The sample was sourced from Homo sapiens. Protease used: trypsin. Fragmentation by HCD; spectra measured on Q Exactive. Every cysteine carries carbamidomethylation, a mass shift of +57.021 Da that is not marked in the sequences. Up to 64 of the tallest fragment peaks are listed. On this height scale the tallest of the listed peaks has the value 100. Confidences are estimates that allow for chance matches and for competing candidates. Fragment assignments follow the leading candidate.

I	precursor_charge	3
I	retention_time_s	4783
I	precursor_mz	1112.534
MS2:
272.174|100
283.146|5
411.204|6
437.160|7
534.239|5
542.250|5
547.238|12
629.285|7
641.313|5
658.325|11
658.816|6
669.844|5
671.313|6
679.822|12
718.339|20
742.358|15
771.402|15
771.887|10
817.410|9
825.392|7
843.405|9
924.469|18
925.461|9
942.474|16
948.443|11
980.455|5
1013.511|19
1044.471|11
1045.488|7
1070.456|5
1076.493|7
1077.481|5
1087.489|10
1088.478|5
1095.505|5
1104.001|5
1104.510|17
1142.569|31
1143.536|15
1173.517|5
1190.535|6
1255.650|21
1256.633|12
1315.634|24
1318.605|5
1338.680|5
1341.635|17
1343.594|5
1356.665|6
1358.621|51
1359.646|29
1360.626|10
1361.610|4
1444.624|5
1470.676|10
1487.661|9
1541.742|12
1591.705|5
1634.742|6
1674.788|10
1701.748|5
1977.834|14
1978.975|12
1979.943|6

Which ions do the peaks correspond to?
272.174: y2; 547.238: y4; 718.339: y5; 817.410: y6; 948.443: y7; 1076.493: y8; 1190.535: y9; 1358.621: y11; 679.822: y11^2; 1487.661: y12; 1634.742: y13; 742.358: b6; 843.405: b7; 942.474: b8; 1013.511: b9; 1142.569: b10; 1255.650: b11; 1356.665: b12; 1541.742: b14; 771.402: b14^2; 1173.517: y9-NH3; 1341.635: y11-NH3; 671.313: y11-NH3^2; 1470.676: y12-NH3; 1088.478: y18-H2O^2; 825.392: b7-H2O; 924.469: b8-H2O; 925.461: b8-NH3; 1338.680: b12-H2O; 669.844: b12-H2O^2; 980.455: b17-H2O^2; 411.204: int PANQ; 641.313: int PANQMV

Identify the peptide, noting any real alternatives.
* AYHEQLTVAEITNACFEPANQMVK[Carbamyl]CDPR (confidence 90%)